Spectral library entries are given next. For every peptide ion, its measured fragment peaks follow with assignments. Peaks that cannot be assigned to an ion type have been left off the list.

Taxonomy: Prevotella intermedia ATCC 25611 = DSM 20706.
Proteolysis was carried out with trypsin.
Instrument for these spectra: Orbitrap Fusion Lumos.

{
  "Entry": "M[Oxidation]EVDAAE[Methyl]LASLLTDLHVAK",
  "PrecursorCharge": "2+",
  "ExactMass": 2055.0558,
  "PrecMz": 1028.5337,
  "mass_to_charge": [213.087, 218.149, 237.135, 249.090, 258.108, 259.075, 277.085, 286.140, 312.155, 317.218, 348.159, 376.154, 401.167, 427.183, 454.277, 473.171, 491.180, 498.219, 534.226, 544.207, 562.218, 567.361, 569.257, 615.245, 633.255, 682.387, 712.313, 758.300, 776.314, 783.437, 879.496, 889.398, 896.519, 1009.604, 1096.635, 1149.657, 1167.672, 1280.755, 1423.813, 1494.848, 1565.885, 1680.912, 1681.915],
  "intensity": [9, 10, 13, 30, 9, 15, 73, 9, 20, 13, 10, 70, 12, 15, 47, 8, 52, 10, 9, 13, 22, 39, 13, 7, 17, 15, 10, 8, 22, 39, 13, 12, 39, 25, 84, 7, 100, 69, 69, 52, 25, 27, 32],
  "ion": ["b2-64", "y2", "int HV", "a2", "int DAA", "b2-18", "b2", "int VDA", "b3-64", "y3", "a3", "b3", "int DAAE[Methyl]", "b4-64", "y4", "b4-18", "b4", "b5-64", "a5", "b5-18", "b5", "y5", "b6-64", "b6-18", "b6", "y6", "b7-64", "b7-18", "b7", "y7", "y8-17", "b8", "y8", "y9", "y10", "y11-18", "y11", "y12", "y13", "y14", "y15", "y16", "y16 13C"]
}
Assignment confidence: probable, 90%

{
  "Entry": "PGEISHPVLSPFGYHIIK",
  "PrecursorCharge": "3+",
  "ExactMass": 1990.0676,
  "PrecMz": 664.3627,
  "mass_to_charge": [110.071, 120.080, 129.102, 136.075, 147.112, 155.081, 169.133, 197.128, 225.098, 260.197, 284.124, 302.149, 311.153, 359.679, 409.214, 465.755, 467.226, 487.776, 500.265, 593.305, 602.270, 603.286, 621.299, 715.358, 730.425, 817.418, 877.494, 947.513, 974.545, 999.526, 1017.540, 1061.573, 1062.579, 1174.659, 1370.781],
  "intensity": [60, 35, 67, 68, 36, 23, 37, 21, 29, 24, 30, 18, 22, 18, 78, 21, 18, 50, 20, 33, 22, 33, 99, 26, 35, 20, 25, 33, 100, 24, 32, 51, 53, 56, 57],
  "ion": ["immonium H", "immonium F", "y1-18", "immonium Y", "y1", "b2", "int PV-28", "int PV", "int SH", "y2", "b3", "b6-18^2", "b6^2", "b7^2", "b8^2", "b9^2", "int EISH", "y8^2", "b10-18^2", "a6", "int PFGYH", "b6-18", "b6", "int PFGYHI", "y6", "b8", "y7", "y17^2", "y8", "b10-18", "b10", "y9", "y9 13C", "y10", "y12"]
}
Assignment confidence: confident, 99%